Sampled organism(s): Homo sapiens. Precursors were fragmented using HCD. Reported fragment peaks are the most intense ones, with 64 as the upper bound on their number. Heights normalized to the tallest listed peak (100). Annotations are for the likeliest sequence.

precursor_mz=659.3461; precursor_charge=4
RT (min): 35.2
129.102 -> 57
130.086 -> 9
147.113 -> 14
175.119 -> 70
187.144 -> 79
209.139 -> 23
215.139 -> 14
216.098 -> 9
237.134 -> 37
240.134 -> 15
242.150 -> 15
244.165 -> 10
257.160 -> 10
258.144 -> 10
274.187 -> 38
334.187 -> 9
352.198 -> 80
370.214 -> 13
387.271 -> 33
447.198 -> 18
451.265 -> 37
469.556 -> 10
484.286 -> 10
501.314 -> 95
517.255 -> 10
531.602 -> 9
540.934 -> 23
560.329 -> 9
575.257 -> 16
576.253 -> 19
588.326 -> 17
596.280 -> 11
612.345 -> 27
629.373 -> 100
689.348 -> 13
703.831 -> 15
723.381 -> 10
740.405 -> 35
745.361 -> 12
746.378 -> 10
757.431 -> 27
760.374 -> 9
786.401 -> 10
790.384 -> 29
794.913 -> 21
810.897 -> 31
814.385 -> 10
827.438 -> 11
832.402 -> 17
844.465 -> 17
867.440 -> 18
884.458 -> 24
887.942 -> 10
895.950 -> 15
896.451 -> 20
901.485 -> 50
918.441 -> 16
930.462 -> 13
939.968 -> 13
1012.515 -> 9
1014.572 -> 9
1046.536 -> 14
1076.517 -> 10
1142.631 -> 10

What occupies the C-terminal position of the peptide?
Arginine, symbol R.

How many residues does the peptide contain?
It has 24 residues.

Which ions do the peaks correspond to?
y1	175.119
a2	187.144
int(HV-CO)	209.139
b2	215.139
int(SQ)	216.098
int(HV)	237.134
int(LGS-H2O)	240.134
int(GAL)	242.150
y2-NH3	257.160
int(LGS)	258.144
y2	274.187
b3-H2O	334.187
b3	352.198
y3	387.271
int(PPHD)	447.198
b4	451.265
y4-NH3	484.286
y4	501.314
b14^3	517.255
b15^3	540.934
a5	560.329
int(PPHDGA)	575.257
b5	588.326
y5-NH3	612.345
y5	629.373
b12^2	689.348
y6-NH3	740.405
y6	757.431
y15-NH3^2	786.401
b7	790.384
y15^2	794.913
b15^2	810.897
y7-NH3	827.438
y7	844.465
b16^2	867.440
y8-NH3	884.458
b17^2	895.950
b17^2 iso1	896.451
y8	901.485
b8	918.441
b18-H2O^2	930.462
y9	1014.572
b9	1046.536
y11	1142.631

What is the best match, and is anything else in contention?
  TLHVHSDQKPPHDGALGSQQNLVR 0.99